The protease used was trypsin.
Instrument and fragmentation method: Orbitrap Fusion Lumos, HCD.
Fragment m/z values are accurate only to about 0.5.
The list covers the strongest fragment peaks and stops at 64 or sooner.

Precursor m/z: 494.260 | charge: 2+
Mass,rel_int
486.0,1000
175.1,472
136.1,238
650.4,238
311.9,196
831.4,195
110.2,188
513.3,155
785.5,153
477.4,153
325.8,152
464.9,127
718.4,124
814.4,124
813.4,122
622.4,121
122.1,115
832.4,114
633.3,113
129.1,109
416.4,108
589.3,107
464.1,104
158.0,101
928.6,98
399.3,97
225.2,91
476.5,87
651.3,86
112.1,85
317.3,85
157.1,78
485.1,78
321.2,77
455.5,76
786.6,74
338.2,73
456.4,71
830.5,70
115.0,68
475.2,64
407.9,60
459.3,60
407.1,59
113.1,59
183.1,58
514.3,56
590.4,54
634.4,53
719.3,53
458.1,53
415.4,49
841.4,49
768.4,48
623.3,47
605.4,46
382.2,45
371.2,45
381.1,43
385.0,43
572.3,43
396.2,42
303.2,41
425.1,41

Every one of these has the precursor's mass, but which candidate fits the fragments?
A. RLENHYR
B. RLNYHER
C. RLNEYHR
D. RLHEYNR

The answer is A, RLENHYR.

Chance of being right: 99%
Marked peaks: {"y(1)": 175.1, "immonium Y": 136.1, "b(5)": 650.4, "y(6)": 831.4, "immonium H": 110.2, "b(4)": 513.3, "b(5)++": 325.8, "y(5)": 718.4, "y(6)-NH3": 814.4, "b(6)": 813.4, "a(5)": 622.4, "y(6) isotope": 832.4, "b(5)-NH3": 633.3, "a(1)": 129.1, "y(6)++": 416.4, "y(4)": 589.3, "y(1)-NH3": 158.0, "b(3)": 399.3, "b(5) isotope": 651.3, "y(1)-H2O": 157.1, "y(2)-NH3": 321.2, "y(2)": 338.2, "y(3)": 475.2, "b(4) isotope": 514.3, "y(4) isotope": 590.4, "b(5)-NH3 isotope": 634.4, "y(5) isotope": 719.3, "b(3)-NH3": 382.2, "y(4)-NH3": 572.3}